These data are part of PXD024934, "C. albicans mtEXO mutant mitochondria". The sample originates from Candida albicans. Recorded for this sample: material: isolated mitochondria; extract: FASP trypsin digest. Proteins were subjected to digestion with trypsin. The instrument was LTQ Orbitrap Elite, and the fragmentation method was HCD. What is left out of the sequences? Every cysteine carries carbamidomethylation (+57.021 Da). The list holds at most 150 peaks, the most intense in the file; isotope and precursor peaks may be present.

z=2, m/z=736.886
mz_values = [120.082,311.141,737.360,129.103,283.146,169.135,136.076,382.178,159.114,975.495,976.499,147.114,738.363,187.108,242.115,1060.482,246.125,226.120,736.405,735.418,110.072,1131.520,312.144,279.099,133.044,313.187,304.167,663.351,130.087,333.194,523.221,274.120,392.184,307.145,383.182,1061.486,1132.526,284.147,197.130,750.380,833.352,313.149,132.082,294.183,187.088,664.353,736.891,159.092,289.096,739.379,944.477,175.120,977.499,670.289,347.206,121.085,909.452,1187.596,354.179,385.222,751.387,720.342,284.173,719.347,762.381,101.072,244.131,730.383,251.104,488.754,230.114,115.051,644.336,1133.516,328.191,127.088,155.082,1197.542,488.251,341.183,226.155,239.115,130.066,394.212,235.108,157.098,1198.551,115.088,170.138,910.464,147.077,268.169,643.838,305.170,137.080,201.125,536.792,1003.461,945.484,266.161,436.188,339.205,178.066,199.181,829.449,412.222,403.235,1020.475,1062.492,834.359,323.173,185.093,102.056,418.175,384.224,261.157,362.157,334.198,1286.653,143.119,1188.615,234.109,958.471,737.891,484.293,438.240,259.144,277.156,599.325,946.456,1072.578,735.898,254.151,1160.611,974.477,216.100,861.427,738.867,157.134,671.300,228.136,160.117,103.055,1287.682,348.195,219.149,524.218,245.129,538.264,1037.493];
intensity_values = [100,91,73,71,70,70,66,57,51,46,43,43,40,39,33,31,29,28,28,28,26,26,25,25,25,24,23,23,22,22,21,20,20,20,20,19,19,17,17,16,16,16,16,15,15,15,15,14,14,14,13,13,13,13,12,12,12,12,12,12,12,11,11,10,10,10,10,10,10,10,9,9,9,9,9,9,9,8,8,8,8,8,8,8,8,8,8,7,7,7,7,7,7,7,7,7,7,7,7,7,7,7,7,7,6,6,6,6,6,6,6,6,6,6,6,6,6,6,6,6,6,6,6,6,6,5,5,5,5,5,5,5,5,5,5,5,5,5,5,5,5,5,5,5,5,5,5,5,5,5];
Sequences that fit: {"SVVDKDVSTTFFK": 0.99}
Mods: none; Molecular formula: C67H105N15O22; Monoisotopic mass: 1471.7559 Da; Share of listed intensity explained: 20%; Backbone bonds with an ion: 8 of 12; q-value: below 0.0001; Protein match: Uncharacterized protein (CAALFM_CR00110WA, A0A1D8PRN0); Protein positions: 339-351; Protein's organism: Candida albicans; Order not shown by the fragments: S1-V2, S8-F11
Explained peaks: [(120.08, "Imm-F"), (121.09, "Imm-F isotope"), (129.10, "y(1)-H2O"), (130.09, "y(1)-NH3"), (147.11, "y(1)"), (159.11, "a(2)"), (160.12, "a(2) isotope"), (187.11, "b(2)"), (268.17, "b(3)-H2O"), (277.16, "y(2)-NH3"), (294.18, "y(2)"), (536.79, "y(9)++"), (643.84, "y(11)++"), (644.34, "b(6)"), (730.38, "y(6)"), (736.89, "p++"), (829.45, "y(7)"), (944.48, "y(8)"), (945.48, "y(8) isotope"), (1072.58, "y(9)"), (1187.60, "y(10)"), (1286.65, "y(11)")]
Likely interfering peptide: SGPVAGGIYFSECK (2+), giving b(3) 242.12, y(2) 307.15, b(4) 341.18, b(5) 412.22, y(3) 436.19, y(4) 523.22, y(5) 670.29, y(6) 833.35, y(8) 1003.46, y(9) 1060.48, y(10) 1131.52